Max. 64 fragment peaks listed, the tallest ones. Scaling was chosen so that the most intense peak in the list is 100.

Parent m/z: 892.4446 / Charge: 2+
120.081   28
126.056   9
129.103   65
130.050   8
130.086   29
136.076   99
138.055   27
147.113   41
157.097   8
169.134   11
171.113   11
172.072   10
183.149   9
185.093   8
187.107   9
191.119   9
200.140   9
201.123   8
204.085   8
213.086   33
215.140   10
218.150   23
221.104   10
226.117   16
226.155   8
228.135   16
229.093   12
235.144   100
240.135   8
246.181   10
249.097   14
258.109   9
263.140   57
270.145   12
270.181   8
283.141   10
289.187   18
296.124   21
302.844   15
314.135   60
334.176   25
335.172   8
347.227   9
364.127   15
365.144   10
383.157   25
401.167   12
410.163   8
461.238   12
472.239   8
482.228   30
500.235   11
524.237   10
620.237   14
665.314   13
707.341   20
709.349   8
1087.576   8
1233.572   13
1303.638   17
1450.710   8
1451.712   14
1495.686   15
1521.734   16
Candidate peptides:
1. YVAFTDEERLVGDAAK, probability 0.99
Formula: C79H122N20O27
Calculated monoisotopic mass: 1782.8788 Da
Mass error: -2.3 ppm
Share of listed intensity explained: 52%
Bonds covered: 8 of 15
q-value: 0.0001
Precursor neutral mass: 1782.875 Da
Termini: one end was not made by the enzyme
Marked peaks: Imm-F (120.081), y1-H2O (129.103), y1-NH3 (130.086), Imm-Y (136.076), y1 (147.113), int. VG (157.097), int. VA (171.113), y2-H2O (200.140), y2-NH3 (201.123), y2 (218.150), a2 (235.144), int. DAA (258.109), b2 (263.140), int. LVG (270.181), y3 (289.187), b3 (334.176), y5 (461.238), y10 (1087.576), y12 (1303.638), y13 (1450.710), y13 isotope (1451.712), b13 (1495.686), y14 (1521.734)

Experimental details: Conditions of this sample: material: conidial surface peptides (trypsin shaving); medium: potato dextrose agar. Digest: trypsin. Run on Q Exactive HF.